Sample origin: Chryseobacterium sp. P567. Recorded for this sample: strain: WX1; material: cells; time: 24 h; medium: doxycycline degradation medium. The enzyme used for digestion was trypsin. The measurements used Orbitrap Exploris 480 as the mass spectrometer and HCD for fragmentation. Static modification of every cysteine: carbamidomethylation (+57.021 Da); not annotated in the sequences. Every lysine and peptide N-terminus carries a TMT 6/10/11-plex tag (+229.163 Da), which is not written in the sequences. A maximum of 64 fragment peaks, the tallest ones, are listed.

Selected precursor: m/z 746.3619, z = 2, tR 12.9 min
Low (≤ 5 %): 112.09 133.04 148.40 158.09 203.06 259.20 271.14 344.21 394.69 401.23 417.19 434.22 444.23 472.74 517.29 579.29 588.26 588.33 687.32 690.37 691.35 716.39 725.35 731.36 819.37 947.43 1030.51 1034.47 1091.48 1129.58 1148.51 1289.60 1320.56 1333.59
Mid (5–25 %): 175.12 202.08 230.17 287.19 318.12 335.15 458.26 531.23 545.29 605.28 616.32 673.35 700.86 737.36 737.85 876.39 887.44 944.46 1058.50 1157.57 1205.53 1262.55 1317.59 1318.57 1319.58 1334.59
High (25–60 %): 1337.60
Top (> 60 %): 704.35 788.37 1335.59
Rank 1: GGGGSAGDVGNVCR
Confidence in the match: confident, 99%
Mods: only the fixed ones
Chemical formula: C55[13C]4H99N20[15N]O22S
Calculated mass: 1490.7099 Da
Explained intensity: 69%
From protein: T9SS type A sorting domain-containing protein (EU348_15750, A0A411DQD8)
What each peak is: 112.09 [imm. R-17]; 133.04 [imm. C(cam)]; 158.09 [y1-17]; 175.12 [y1]; 230.17 [tag ion]; 259.20 [a1]; 271.14 [internal-VGN]; 287.19 [b1]; 318.12 [y2-17]; 335.15 [y2]; 344.21 [b2]; 401.23 [b3]; 417.19 [y3-17]; 434.22 [y3]; 458.26 [b4]; 517.29 [a5]; 531.23 [y4-17]; 545.29 [b5]; 588.26 [y5-17]; 588.33 [a6]; 605.28 [y5]; 616.32 [b6]; 673.35 [b7]; 687.32 [y6-17]; 704.35 [y6]; 737.36 [prec-18^2]; 737.85 [prec-17^2]; 788.37 [b8]; 819.37 [y7]; 876.39 [y8]; 887.44 [b9]; 944.46 [b10]; 947.43 [y9]; 1030.51 [a11]; 1034.47 [y10]; 1058.50 [b11]; 1091.48 [y11]; 1129.58 [a12]; 1148.51 [y12]; 1157.57 [b12]; 1205.53 [y13]